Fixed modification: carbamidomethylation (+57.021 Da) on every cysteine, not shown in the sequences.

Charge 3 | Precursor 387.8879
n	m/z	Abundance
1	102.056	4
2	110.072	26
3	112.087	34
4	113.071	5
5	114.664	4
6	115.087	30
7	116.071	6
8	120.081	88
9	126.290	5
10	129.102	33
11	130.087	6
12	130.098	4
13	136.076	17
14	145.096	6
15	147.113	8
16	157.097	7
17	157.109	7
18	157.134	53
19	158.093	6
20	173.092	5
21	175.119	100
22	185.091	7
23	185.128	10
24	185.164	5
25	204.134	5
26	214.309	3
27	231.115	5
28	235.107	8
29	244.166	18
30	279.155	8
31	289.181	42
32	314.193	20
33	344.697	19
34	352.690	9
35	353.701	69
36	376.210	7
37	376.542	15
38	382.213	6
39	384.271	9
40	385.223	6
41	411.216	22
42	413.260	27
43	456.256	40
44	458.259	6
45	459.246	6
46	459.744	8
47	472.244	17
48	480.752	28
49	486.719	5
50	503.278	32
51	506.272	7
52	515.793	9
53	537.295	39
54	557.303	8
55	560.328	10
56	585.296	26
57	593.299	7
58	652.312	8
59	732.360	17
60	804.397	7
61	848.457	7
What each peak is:
m/z 175.119: y1
m/z 289.181: y4²⁺
m/z 353.701: y5²⁺
m/z 411.216: y6²⁺
m/z 185.128: b2
m/z 456.256: b4
m/z 585.296: b5
m/z 732.360: b6
m/z 157.109: y1-H2O
m/z 158.093: y1-NH3
m/z 314.193: y2-NH3
m/z 413.260: y3-NH3
m/z 560.328: y4-NH3
m/z 344.697: y5-H2O²⁺
m/z 804.397: y6-NH3
m/z 480.752: y7-NH3²⁺
m/z 537.295: y8-NH3²⁺
m/z 157.134: a2
m/z 557.303: a5
m/z 382.213: precursor-NH3³⁺
m/z 102.056: E immonium
m/z 112.087: R-NH3 immonium
m/z 120.081: F immonium
Sequence: ALRDEFVRR
Probability: 0.99
Monoisotopic mass: 1160.6414 Da; Precursor mass error: +0.4 ppm; Cleavages seen: 6 of 8; Protein match: Succinate--CoA ligase [ADP-forming] subunit alpha, mitochondrial (tca-8, Q9P727); Residues: 322-330

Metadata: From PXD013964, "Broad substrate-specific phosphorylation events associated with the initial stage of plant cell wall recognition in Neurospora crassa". The biological material was derived from Neurospora crassa. Conditions of this sample: strain: FGSC 2489; genotype: wild type; medium: Vogel's salts, pre-grown on 2% sucrose; treatment: glucomannodextrins; dose: 2 mM; time: 2 minute. The digesting enzyme was trypsin. Mass spectrometer: Q Exactive.